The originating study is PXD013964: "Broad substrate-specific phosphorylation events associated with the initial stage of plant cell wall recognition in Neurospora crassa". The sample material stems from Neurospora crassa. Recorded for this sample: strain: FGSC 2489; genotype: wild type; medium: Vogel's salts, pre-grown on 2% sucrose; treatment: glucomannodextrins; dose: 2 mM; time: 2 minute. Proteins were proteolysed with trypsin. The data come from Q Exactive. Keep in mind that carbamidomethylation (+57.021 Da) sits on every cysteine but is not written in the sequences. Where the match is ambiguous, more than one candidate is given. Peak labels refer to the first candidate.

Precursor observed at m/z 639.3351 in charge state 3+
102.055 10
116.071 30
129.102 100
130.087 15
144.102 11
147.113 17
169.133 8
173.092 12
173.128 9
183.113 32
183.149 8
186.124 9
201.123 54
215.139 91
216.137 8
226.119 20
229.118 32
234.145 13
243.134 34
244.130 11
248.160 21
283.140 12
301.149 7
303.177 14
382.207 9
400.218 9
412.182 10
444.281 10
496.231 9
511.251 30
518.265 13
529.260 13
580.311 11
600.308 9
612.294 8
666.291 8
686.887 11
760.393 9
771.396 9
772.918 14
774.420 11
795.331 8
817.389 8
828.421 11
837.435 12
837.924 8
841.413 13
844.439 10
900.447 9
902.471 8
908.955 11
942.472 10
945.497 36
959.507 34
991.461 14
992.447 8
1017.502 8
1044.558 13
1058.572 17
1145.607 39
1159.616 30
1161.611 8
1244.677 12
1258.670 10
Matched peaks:
| m/z | ion |
|---|---|
| 147.113 | y1+ |
| 234.145 | y2+ |
| 444.281 | y4+ |
| 945.497 | y8+ |
| 1044.558 | y9+ |
| 1145.607 | y10+ |
| 1244.677 | y11+ |
| 686.887 | y12++ |
| 772.918 | y14++ |
| 837.435 | y15++ |
| 908.955 | y16++ |
| 243.134 | b2+ |
| 771.396 | b7+ |
| 129.102 | y1-H2O+ |
| 130.087 | y1-NH3+ |
| 216.137 | y2-H2O+ |
| 828.421 | y15-H2O++ |
| 900.447 | y16-NH3++ |
| 215.139 | a2+ |
| 301.149 | int. GDK |
| 400.218 | int. GDKV |
| 102.055 | imm(E) |
Possible identities: {"VE[Methyl]EGDKVTVGQCRPLSK": "40%", "VEE[Methyl]GDKVTVGQCRPLSK": "30%", "VEEGDKVTVGQCR[Methyl]PLSK": "20%"}
Source protein: 40S ribosomal protein S11 (NCU03102, Q7SFZ2)
Protein's organism: Neurospora crassa
Observed mass: 1914.983 Da